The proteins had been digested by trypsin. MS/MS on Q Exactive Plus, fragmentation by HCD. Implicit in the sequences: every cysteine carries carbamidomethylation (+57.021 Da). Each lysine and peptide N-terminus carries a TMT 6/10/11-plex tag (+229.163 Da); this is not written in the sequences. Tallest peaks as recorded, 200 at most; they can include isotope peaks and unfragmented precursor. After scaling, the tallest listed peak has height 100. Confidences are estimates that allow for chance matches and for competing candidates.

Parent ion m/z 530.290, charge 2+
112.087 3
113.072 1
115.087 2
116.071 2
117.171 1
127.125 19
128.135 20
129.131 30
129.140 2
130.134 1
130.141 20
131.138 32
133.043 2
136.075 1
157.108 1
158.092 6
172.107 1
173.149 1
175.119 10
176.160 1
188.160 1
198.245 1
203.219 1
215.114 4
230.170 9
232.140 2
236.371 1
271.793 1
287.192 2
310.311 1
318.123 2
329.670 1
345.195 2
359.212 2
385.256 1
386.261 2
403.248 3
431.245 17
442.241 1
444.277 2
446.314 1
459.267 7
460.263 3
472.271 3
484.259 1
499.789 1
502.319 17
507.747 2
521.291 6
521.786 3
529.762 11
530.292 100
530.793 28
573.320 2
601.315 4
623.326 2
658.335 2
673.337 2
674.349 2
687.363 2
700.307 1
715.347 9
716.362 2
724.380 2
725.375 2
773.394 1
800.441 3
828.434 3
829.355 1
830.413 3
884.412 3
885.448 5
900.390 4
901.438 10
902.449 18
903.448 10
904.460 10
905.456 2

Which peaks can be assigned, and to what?
175.119 = y1 +R | 232.140 = y2 +G | 459.267 = y5 +GGL | 716.362 = y7 +QE | 773.394 = y8 +G | 287.192 = b1 +G | 472.271 = b3 +GQ | 601.315 = b4 +E | 658.335 = b5 +G | 715.347 = b6 +G | 828.434 = b7 +L | 885.448 = b8 +G | 157.108 = y1-18 | 158.092 = y1-17 | 215.114 = y2-17 | 442.241 = y5-17 | 444.277 = a3 | 573.320 = a4 | 687.363 = a6 | 800.441 = a7 | 521.291 = prec-18^2 | 521.786 = prec-17^2 | 530.292 = prec^2 | 112.087 = Imm-R-17 | 230.170 = intact tag | 127.125 = reporter | 128.135 = reporter | 129.131 = reporter | 129.140 = reporter | 130.134 = reporter | 130.141 = reporter | 131.138 = reporter | 530.793 = prec^2+i

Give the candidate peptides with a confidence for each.
GGQEGGLGR (confidence 99%)

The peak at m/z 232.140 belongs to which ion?
The ion observed at m/z 232.140 is y2. It represents the last 2 residues (GR), charge 1+.